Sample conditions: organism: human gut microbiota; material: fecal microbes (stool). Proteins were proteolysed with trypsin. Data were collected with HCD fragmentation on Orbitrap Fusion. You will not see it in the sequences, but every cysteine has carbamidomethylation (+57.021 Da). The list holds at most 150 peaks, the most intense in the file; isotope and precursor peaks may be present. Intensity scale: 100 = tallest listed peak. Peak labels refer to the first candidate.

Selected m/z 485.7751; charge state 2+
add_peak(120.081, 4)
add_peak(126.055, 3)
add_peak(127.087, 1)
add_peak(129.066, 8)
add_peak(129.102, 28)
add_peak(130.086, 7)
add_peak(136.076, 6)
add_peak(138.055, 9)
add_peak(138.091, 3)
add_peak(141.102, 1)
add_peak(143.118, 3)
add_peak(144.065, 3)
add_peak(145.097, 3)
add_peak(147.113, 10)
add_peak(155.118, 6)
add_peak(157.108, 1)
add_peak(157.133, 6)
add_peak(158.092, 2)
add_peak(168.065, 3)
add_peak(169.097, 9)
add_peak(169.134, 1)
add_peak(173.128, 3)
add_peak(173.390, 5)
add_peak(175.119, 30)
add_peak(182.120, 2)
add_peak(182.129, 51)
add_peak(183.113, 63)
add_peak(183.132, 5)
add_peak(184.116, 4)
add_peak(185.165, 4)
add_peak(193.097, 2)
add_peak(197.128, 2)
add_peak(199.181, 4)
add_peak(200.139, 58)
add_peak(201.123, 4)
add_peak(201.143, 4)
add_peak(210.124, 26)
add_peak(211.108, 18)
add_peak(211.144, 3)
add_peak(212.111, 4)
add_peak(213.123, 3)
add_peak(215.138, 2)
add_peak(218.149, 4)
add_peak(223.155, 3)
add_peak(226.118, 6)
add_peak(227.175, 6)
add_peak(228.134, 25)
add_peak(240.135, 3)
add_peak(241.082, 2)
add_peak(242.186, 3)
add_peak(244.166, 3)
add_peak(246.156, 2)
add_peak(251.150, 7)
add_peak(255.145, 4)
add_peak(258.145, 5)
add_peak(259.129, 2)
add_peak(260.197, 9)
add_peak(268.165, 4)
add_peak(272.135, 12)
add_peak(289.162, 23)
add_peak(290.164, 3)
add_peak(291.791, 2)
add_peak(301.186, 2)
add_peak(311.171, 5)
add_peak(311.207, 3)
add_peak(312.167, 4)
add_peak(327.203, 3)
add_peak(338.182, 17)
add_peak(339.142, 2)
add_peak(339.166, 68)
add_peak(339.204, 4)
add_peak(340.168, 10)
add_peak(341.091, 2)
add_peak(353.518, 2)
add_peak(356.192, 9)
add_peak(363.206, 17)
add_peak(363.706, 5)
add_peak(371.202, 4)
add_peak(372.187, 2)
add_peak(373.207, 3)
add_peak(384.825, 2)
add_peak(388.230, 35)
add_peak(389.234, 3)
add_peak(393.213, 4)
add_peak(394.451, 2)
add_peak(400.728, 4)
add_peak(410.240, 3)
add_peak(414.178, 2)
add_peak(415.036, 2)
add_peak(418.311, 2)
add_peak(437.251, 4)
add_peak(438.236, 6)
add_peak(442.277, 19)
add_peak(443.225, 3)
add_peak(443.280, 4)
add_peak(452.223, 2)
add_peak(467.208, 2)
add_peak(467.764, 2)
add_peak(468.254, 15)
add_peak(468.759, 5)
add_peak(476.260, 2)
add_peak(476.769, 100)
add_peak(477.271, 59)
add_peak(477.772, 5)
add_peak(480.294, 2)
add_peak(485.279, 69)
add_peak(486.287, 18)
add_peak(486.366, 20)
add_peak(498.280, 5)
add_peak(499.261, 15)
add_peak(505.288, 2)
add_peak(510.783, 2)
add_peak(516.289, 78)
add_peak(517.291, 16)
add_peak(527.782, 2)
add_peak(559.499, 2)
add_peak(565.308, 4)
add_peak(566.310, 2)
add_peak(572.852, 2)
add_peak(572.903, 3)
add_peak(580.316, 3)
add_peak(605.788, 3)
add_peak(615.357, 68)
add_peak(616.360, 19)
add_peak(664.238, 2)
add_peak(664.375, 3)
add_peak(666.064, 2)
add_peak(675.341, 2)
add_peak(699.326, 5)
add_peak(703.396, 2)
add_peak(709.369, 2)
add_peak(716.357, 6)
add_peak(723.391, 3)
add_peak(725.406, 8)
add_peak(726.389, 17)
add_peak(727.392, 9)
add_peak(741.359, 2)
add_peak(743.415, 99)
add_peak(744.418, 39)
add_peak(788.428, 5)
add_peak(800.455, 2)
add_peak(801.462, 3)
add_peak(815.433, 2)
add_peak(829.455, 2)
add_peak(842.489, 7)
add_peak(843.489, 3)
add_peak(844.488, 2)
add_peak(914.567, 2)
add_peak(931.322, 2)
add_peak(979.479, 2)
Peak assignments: [(157.108, "y1-H2O"), (158.092, "y1-NH3"), (175.119, "y1"), (200.139, "a2"), (201.143, "a2 isotope"), (210.124, "b2-H2O"), (211.108, "b2-NH3"), (212.111, "b2-NH3 isotope"), (228.134, "b2"), (272.135, "y2-NH3"), (289.162, "y2"), (290.164, "y2 isotope"), (327.203, "VQV internal"), (338.182, "b3-H2O"), (339.166, "b3-NH3"), (340.168, "b3-NH3 isotope"), (356.192, "b3"), (371.202, "y3-NH3"), (388.230, "y3"), (389.234, "y3 isotope"), (437.251, "b4-H2O"), (438.236, "b4-NH3"), (476.769, "prec-H2O²⁺"), (477.271, "prec-H2O²⁺ isotope"), (477.772, "prec-H2O²⁺ 2nd isotope"), (498.280, "y4-H2O"), (499.261, "y4-NH3"), (516.289, "y4"), (517.291, "y4 isotope"), (565.308, "b5-H2O"), (566.310, "b5-H2O isotope"), (615.357, "y5"), (616.360, "y5 isotope"), (664.375, "b6-H2O"), (726.389, "y6-NH3"), (727.392, "y6-NH3 isotope"), (743.415, "y6"), (744.418, "y6 isotope"), (842.489, "y7"), (843.489, "y7 isotope"), (844.488, "y7 2nd isotope")]
Putative peptide: QVQVQVNR - very high, 99%
Molecular formula: C40H71N15O13; Calculated monoisotopic mass: 969.5356 Da; Error: +0.1 ppm; Explained intensity: 58%; Observed mass: 969.536 Da; Termini: one end was not made by the enzyme